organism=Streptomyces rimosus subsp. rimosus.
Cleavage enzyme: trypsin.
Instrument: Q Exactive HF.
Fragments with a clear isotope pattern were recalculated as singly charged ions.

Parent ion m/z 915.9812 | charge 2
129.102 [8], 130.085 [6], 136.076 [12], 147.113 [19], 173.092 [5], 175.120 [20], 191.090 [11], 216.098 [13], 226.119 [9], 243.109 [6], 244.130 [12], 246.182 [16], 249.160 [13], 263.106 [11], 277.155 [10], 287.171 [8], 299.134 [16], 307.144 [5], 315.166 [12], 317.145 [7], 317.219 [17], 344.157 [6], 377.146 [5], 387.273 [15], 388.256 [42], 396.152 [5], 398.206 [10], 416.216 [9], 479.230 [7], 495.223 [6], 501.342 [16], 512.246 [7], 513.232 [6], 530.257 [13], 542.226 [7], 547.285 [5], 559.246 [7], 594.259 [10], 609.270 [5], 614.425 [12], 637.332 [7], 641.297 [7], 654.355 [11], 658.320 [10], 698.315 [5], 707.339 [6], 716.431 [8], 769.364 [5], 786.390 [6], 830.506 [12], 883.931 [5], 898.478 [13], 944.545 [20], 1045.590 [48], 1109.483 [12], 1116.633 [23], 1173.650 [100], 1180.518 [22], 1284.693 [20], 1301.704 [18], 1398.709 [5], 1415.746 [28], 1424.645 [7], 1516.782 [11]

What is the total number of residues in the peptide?
Residues: 19.

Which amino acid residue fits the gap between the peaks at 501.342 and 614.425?
Between the peaks lies a gap of 113.083, matching leucine or isoleucine (L/I), for which the residue mass is 113.084.

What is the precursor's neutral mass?
1829.948 Da, which is the difference m/z − 1.00728 multiplied by 2.

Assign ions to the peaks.
ion	m/z
y1	147.11
y2	246.18
y3	317.22
y4	388.26
y5	501.34
y6	614.43
y8	830.51
y9	944.55
y10	1045.59
y11	1116.63
y12	1173.65
y13	1301.70
y14	1415.75
y15	1516.78
b3	244.13
b4	315.17
b5	416.22
b6	530.26
b7	658.32
y1-H2O	129.10
y1-NH3	130.09
y13-NH3	1284.69
y14-NH3	1398.71
b3-H2O	226.12
b5-H2O	398.21
b6-H2O	512.25
b6-NH3	513.23
b7-NH3	641.30
b8-NH3	698.32
a4	287.17
int. AT	173.09
int. TN	216.10
int. NQ	243.11
int. TNT-H2O	299.13
int. TNT	317.15
int. TNQ	344.16

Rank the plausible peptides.
VSGATNQGATNTDLIAAVK [high, 99%]

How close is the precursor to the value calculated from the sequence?
Error in ppm: -0.3 (calculated m/z 915.9814).

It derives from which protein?
Potassium-transporting ATPase KdpC subunit (kdpC, A0ABY3Z1T3), residues 108 to 126.

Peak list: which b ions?
b3, b4, b5, b6 and b7.

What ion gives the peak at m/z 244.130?
m/z 244.130 is due to b3, that is, the first 3 residues (VSG), charge 1+.